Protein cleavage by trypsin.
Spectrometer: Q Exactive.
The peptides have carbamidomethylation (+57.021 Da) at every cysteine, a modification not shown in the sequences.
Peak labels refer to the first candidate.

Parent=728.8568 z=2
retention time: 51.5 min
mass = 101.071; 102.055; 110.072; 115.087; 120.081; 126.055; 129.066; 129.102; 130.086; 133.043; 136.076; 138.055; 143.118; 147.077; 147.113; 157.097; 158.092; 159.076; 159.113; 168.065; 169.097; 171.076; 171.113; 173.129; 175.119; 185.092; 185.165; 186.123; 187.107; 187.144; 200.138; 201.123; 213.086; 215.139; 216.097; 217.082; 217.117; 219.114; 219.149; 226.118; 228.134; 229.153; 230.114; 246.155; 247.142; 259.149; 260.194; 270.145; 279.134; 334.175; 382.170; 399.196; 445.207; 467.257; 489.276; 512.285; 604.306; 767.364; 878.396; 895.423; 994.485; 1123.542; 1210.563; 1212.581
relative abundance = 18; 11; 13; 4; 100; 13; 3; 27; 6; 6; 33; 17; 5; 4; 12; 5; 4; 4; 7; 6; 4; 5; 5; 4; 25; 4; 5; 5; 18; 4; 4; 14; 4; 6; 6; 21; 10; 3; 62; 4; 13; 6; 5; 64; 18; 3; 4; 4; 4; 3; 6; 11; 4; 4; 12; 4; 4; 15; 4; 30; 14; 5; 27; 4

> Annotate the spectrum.
Imm-Q (101.071); Imm-E (102.055); Imm-F (120.081); Imm-Y (136.076); y1-17 (158.092); int VS-28 (159.113); int VS-18 (169.097); y1 (175.119); int VS (187.107); int VQ-28 (200.138); int SE (217.082); a2 (219.149); int VQ (228.134); y2 (246.155); b2 (247.142); b3 (334.175); b4-18 (445.207); y4 (489.276); y5 (604.306); y6 (767.364); y7-17 (878.396); y7 (895.423); y8 (994.485); y9 (1123.542); y10 (1210.563)

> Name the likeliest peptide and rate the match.
1. FVSEVQYDKDAR 99%

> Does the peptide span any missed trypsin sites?
Missed sites: 1, after K9.

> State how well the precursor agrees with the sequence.
Error -0.2 ppm vs. calculated m/z 728.8570.

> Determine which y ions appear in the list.
y1, y2, y4, y5, y6, y7, y8, y9 and y10.

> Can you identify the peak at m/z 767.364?
Peak at m/z 767.364, assigned y6: the last 6 residues (YDKDAR), charge 1+.